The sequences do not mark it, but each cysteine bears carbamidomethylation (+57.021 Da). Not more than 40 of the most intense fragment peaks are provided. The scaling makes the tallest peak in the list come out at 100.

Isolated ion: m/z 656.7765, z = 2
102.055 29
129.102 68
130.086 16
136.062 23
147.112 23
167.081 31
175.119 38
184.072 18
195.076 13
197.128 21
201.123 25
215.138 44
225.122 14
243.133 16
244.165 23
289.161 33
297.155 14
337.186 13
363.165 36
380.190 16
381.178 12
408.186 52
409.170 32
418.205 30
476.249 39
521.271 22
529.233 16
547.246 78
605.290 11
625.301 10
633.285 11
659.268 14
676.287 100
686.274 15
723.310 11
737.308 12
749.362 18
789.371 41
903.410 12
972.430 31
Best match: ELS(+79.97)NLEEENR
Confidence: 0.99
Modified residues: phosphorylation on S3 | Chemical formula: C49H82N15O25P | Calculated mass: 1311.5344 Da | Precursor mass error: +3.1 ppm | Share of listed intensity explained: 46% | Bond coverage: 8 of 9 | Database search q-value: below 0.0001
Marked peaks: 676.287 is y5 | 547.246 is y4 | 215.138 is a2 | 789.371 is y6 | 175.119 is y1 | 289.161 is y2 | 972.430 is y8-H3PO4 | 418.205 is y3 | 102.055 is a1 | 529.233 is y4-H2O | 243.133 is b2 | 225.122 is b2-H2O | 659.268 is y5-NH3 | 903.410 is y7

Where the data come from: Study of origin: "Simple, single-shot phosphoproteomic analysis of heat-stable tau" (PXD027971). The study's record names Macaca mulatta and Rattus norvegicus. Sample conditions: material: dorsolateral prefrontal cortex; time: 25.3 years of age; age group: aged; extract: heat-stable fraction, TiO2 phosphopeptide enrichment. Proteins were proteolysed with trypsin. Measured on Q Exactive.